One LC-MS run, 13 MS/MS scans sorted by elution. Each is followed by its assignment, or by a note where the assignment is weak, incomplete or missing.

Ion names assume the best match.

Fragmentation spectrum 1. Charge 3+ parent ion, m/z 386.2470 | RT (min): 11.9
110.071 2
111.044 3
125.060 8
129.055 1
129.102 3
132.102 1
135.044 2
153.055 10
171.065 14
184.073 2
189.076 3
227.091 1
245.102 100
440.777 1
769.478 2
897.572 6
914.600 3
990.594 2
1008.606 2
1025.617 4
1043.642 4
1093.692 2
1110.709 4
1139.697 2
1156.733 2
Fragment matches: -
Matches: unassigned

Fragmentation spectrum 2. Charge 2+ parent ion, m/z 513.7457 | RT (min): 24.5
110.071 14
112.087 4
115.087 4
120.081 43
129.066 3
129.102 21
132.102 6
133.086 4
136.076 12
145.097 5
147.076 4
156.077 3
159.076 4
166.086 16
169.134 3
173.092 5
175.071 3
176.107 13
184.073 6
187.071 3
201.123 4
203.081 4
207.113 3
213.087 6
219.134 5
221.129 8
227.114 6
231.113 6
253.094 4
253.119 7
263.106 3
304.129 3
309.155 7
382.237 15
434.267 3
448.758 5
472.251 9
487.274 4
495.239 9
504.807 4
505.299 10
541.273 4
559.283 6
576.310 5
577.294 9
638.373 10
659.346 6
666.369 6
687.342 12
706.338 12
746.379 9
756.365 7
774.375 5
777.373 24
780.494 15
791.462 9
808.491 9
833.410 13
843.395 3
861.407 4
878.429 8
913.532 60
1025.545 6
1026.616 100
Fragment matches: R-NH3 immonium = 112.087 | F immonium = 120.081 | y1 = 166.086 | b2-NH3 = 227.114 | y2 = 253.119 | b4 = 472.251 | b5-H2O = 541.273 | b5 = 559.283 | a6 = 659.346 | b6 = 687.342 | a7 = 746.379 | b7-H2O = 756.365 | b7 = 774.375 | a8 = 833.410 | b8-H2O = 843.395 | b8 = 861.407
Matches:
1. SRVESQSSF | 0.95
Order taken from the database: S1-E4

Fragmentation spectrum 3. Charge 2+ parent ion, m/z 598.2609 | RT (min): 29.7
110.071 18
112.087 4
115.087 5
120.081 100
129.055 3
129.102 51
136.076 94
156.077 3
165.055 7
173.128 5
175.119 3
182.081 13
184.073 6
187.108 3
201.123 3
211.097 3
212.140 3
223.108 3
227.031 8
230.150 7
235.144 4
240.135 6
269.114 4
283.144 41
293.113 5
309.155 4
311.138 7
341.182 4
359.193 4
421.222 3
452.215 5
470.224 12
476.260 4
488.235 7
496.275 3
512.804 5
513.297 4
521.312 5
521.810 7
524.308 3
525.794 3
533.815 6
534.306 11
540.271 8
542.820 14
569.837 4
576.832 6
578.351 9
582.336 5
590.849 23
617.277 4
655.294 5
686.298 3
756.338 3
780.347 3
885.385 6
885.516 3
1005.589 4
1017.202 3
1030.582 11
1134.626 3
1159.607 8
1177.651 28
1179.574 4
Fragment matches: F immonium = 120.081 | Y immonium = 136.076 | y1 = 182.081 | internal TK-H2O = 212.140 | internal TK = 230.150 | y2 = 269.114 | a2 = 283.144 | internal YE = 293.113 | b2 = 311.138 | internal ETK-H2O = 341.182 | internal ETK = 359.193 | internal ETKE = 488.235 | y5 = 655.294 | y6 = 756.338 | y7 = 885.385
Matches:
1. FYETKEESY | 0.90
Order taken from the database: F1-Y2, K5-E7

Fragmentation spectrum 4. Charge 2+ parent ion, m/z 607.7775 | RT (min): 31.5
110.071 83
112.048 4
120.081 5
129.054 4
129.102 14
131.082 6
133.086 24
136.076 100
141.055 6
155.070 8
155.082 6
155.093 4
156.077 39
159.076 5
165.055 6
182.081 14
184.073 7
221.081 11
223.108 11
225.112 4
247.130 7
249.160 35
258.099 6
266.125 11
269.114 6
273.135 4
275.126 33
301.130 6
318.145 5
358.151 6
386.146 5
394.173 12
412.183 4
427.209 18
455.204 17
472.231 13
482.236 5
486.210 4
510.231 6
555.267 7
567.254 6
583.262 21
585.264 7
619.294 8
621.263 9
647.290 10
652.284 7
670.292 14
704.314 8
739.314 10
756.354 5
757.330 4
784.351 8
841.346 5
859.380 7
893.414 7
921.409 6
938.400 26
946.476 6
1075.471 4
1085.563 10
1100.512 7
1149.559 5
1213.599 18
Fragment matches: H immonium = 110.071 | Y immonium = 136.076 | y1 = 182.081 | a2 = 249.160 | y2 = 269.114 | internal YPG = 318.145 | internal GYH = 358.151 | internal PGYH = 455.204 | internal GYHQ = 486.210 | internal PGYHQ = 583.262 | y5 = 621.263 | internal PGYHQS = 670.292 | y7 = 841.346 | y8 = 938.400
Matches:
1. IYPGYHQSSY | 0.85
2. anything else | 0.15
Order taken from the database: I1-Y2, G4-Y5, H6-S8

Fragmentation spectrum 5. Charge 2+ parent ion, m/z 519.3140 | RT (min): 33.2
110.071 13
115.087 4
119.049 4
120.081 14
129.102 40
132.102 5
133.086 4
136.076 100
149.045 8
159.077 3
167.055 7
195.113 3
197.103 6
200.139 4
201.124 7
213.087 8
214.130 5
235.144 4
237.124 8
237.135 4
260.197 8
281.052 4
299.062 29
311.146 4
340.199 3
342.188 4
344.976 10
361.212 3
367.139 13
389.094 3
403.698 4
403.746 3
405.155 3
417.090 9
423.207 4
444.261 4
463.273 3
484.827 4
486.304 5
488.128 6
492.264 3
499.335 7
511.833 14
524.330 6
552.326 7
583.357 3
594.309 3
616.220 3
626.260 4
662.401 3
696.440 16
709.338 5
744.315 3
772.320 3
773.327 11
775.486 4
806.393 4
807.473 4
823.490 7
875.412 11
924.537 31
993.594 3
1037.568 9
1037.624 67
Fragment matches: -
Matches: unknown

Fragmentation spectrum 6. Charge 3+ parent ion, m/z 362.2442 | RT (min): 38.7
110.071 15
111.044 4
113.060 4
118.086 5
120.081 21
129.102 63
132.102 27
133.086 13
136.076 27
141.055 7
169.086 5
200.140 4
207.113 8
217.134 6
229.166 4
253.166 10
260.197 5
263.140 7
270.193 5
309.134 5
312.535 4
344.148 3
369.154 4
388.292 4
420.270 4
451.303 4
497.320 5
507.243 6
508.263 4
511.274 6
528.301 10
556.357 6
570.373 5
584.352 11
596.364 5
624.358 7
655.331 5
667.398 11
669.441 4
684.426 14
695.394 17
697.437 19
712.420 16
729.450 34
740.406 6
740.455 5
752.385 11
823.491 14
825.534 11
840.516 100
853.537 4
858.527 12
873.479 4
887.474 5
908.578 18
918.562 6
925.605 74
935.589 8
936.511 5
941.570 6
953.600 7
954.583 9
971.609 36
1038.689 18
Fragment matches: y1 = 132.102 | b2-NH3 = 253.166 | y2 = 260.197 | b2 = 270.193 | y3 = 388.292 | b4 = 497.320 | a5 = 556.357 | b5 = 584.352 | a6 = 669.441 | b6 = 697.437 | b7 = 825.534
Matches:
1. LRLNSIKKL | 0.90
Order taken from the database: L1-R2, L3-N4

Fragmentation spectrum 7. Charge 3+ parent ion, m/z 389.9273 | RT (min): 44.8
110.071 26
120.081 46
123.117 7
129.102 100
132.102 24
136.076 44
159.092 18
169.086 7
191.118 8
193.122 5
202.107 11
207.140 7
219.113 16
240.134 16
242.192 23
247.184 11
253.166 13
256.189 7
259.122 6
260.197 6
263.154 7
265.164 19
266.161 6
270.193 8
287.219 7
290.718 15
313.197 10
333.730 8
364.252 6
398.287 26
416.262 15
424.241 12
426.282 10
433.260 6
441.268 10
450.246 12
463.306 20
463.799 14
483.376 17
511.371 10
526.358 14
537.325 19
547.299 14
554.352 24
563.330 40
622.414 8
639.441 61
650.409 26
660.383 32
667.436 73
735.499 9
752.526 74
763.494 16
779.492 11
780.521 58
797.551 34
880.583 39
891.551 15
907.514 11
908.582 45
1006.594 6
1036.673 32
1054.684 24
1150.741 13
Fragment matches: y1 = 132.102 | y2 = 260.197 | b3-NH3 = 424.241 | b3 = 441.268 | a4 = 526.358 | b4-NH3 = 537.325 | b4 = 554.352 | a5 = 639.441 | b5-NH3 = 650.409 | b5 = 667.436 | a6 = 752.526 | b6-NH3 = 763.494 | b6 = 780.521 | a7 = 880.583 | b7-NH3 = 891.551 | b7 = 908.582 | b8 = 1036.673
Matches:
1. RRQLLLQKL | 0.98
Order taken from the database: R1-Q3
Further peaks fit a co-eluting peptide: IRKLPFQRL, charge 3, m/z 390.92; its peaks: b2 = 270.193 | b3 = 398.287 | y3 = 416.262 | b4 = 511.371 | y4 = 563.330 | y5 = 660.383

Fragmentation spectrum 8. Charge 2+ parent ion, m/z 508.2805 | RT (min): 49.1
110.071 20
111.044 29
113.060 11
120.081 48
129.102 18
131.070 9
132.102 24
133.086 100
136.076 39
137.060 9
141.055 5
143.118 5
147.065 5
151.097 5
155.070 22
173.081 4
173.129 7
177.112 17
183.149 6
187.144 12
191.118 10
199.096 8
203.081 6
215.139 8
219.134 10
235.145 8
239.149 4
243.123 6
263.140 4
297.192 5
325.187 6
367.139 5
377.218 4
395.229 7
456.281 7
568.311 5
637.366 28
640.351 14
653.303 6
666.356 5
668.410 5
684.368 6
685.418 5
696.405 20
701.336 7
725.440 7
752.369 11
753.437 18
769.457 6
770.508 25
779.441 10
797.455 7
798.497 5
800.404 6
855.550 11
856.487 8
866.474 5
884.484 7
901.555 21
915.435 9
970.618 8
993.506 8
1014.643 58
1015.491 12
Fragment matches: -
Matches: no reliable match

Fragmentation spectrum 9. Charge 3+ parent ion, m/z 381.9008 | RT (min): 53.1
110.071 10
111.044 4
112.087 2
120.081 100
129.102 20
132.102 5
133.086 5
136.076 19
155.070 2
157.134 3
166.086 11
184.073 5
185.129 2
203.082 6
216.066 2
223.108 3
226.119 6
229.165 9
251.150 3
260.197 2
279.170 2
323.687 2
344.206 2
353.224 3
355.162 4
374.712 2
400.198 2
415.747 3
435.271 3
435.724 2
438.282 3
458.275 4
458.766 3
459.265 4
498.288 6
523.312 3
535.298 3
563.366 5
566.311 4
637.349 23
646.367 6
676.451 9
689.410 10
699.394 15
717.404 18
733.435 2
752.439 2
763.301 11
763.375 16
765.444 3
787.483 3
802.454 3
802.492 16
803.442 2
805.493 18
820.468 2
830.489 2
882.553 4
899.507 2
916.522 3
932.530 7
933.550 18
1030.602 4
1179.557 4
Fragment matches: R-NH3 immonium = 112.087 | F immonium = 120.081 | y1 = 132.102 | y2 = 260.197 | y8³⁺ = 344.206 | internal PQE = 355.162 | y7-H2O²⁺ = 458.275 | y7-NH3²⁺ = 458.766 | b8-NH3²⁺ = 498.288 | y4 = 563.366 | y5 = 676.451 | y6-H2O = 787.483 | y6 = 805.493 | y7-NH3 = 916.522 | y7 = 933.550 | y8 = 1030.602
Matches:
1. IPQELFRKI | 0.99
Order taken from the database: F6-R7

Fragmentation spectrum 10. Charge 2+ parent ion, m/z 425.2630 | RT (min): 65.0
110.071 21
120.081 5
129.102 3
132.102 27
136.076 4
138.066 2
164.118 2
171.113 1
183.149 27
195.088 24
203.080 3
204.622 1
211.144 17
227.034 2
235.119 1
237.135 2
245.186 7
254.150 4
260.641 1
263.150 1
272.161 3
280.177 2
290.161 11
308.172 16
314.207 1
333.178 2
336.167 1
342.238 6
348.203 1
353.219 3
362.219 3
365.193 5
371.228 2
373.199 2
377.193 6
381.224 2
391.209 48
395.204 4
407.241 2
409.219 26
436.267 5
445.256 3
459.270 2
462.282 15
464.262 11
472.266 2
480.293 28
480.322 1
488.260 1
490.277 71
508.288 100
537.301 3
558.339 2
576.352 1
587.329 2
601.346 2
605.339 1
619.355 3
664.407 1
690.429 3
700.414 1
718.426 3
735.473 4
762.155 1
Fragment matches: H immonium = 110.071 | y1 = 132.102 | internal GL = 171.113 | internal PL-CO = 183.149 | b2 = 195.088 | internal PL = 211.144 | y2 = 245.186 | internal GLT-H2O = 254.150 | internal GLT = 272.161 | a3 = 280.177 | b3-H2O = 290.161 | b3 = 308.172 | internal LTV = 314.207 | y3 = 342.238 | internal GLTV = 371.228 | a4 = 381.224 | b4-H2O = 391.209 | b4 = 409.219 | a5 = 480.293 | b5-H2O = 490.277 | b5 = 508.288 | b6-H2O = 587.329 | b6 = 605.339 | a7 = 690.429 | b7-H2O = 700.414 | b7 = 718.426
Matches:
1. HGLTVPLI | 0.90
Order taken from the database: H1-G2

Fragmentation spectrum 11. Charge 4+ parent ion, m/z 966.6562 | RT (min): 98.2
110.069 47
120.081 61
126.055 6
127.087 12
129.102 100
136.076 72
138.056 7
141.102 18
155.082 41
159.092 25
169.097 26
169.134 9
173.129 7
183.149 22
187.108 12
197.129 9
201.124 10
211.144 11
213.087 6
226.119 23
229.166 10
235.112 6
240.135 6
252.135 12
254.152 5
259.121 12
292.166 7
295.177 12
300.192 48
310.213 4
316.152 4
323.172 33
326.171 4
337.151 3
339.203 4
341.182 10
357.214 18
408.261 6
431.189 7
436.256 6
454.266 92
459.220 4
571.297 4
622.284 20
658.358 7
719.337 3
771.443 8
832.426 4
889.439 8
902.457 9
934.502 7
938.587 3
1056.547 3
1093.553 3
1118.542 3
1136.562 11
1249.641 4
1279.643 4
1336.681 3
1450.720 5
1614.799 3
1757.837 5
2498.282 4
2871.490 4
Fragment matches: -
Matches: unknown

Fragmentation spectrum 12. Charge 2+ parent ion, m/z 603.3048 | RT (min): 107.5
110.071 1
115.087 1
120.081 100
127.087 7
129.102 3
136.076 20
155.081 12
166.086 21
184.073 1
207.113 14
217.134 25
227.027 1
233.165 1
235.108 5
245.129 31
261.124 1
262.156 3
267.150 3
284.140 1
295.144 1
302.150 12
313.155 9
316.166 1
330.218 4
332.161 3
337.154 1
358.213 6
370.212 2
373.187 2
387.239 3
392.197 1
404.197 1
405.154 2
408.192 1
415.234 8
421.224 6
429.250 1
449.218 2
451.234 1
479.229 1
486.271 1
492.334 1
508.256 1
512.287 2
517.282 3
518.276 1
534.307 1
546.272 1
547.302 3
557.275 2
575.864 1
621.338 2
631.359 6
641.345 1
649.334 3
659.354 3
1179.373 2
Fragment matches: F immonium = 120.081 | internal GP-CO = 127.087 | Y immonium = 136.076 | internal GP = 155.081 | y1 = 166.086 | a2 = 207.113 | internal PF-CO = 217.134 | b2 = 235.108 | internal PF = 245.129 | internal YP = 261.124 | y2-H2O = 295.144 | internal GPF = 302.150 | y2 = 313.155 | b3 = 332.161 | internal PFI = 358.213 | internal PFF = 392.197 | internal YPF = 408.192 | internal PFIG = 415.234 | internal GPFF = 449.218 | a4 = 451.234 | b4 = 479.229 | internal PFIGP = 512.287 | y4 = 557.275 | a6 = 621.338 | b6 = 649.334 | internal PFIGPF = 659.354
Matches:
1. AYPFIGPFFF | 0.95
Order taken from the database: A1-Y2, I5-G6, P7-F8

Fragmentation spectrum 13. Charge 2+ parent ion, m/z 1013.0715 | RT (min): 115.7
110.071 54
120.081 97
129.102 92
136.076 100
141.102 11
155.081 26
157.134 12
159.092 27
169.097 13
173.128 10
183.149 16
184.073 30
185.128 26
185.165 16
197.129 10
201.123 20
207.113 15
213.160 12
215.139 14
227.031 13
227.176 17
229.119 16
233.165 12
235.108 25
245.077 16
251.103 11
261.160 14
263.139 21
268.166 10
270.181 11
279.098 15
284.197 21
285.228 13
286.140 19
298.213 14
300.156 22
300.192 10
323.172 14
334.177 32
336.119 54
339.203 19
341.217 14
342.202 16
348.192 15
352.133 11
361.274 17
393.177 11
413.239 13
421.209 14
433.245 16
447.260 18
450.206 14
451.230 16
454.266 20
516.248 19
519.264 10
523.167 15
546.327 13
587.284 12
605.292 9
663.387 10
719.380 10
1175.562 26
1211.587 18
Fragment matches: -
Matches: unassigned

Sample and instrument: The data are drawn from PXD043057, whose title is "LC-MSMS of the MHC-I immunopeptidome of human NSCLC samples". organism=Homo sapiens. The sample: material: lung tumor tissue; clinical group: non-small cell lung carcinoma; extract: MHC class I immunoprecipitation (W6/32), eluted peptides. Note that the peptides were measured with no protease digestion. MS instrument: orbitrap.